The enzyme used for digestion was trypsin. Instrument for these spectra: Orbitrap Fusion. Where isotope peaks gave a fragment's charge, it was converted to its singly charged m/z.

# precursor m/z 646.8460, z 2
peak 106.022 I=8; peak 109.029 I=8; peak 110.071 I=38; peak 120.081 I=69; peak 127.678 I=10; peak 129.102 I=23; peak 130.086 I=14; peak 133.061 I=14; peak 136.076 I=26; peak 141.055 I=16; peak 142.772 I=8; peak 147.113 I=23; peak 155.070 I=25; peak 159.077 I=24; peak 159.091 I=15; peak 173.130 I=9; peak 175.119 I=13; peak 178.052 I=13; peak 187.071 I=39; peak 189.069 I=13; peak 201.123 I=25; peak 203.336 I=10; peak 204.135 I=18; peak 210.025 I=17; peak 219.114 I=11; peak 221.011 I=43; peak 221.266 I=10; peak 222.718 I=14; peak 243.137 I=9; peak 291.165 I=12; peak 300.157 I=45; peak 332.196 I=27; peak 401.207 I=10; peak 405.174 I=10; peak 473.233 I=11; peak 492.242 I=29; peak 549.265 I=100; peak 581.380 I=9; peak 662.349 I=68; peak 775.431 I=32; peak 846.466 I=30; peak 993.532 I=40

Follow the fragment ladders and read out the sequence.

The 2+ precursor ion, m/z 646.8460, has neutral mass 1291.677 Da.

y series (read from the C-terminus; start 19.018, water plus a proton):
y1 147.113: +128.095 = K
y2 204.135: +57.022 = G
y3 291.165: +87.030 = S
y 492.242: +201.077 = tentatively N + S, order unknown
y 549.265: +57.023 = G
y 662.349: +113.084 = L/I
y 775.431: +113.082 = L/I
y 846.466: +71.035 = A
y 993.532: +147.066 = F
From the last y ion up to MH+: 299.15 = tentatively L/I + W, order unknown

b series (read from the N-terminus; start 1.007, a proton):
b 187.071: +186.064 = tentatively W, or A + D, or E + G, order unknown
b 300.157: +113.086 = L/I

These steps get as far as [gap 186.064]LFALLG[gap 201.077]SGK, leaving the gaps open. L = Leu or Ile.

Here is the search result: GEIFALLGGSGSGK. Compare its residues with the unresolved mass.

- GE: calculated 186.064, observed 186.064
- GSG: calculated 201.075, observed 201.077
Its calculated mass is 1291.677 Da, and the precursor gives 1291.677.

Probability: 99%
Ions assigned:
| m/z | ion |
|---|---|
| 147.113 | y1 |
| 204.135 | y2 |
| 291.165 | y3 |
| 492.242 | y6 |
| 549.265 | y7 |
| 662.349 | y8 |
| 775.431 | y9 |
| 846.466 | y10 |
| 993.532 | y11 |
| 187.071 | b2 |
| 300.157 | b3 |
| 129.102 | y1-H2O |
| 130.086 | y1-NH3 |
| 159.077 | a2 |
| 219.114 | int(FA) |
| 243.137 | int(EI) |
| 332.196 | int(IFA) |
| 120.081 | imm(F) |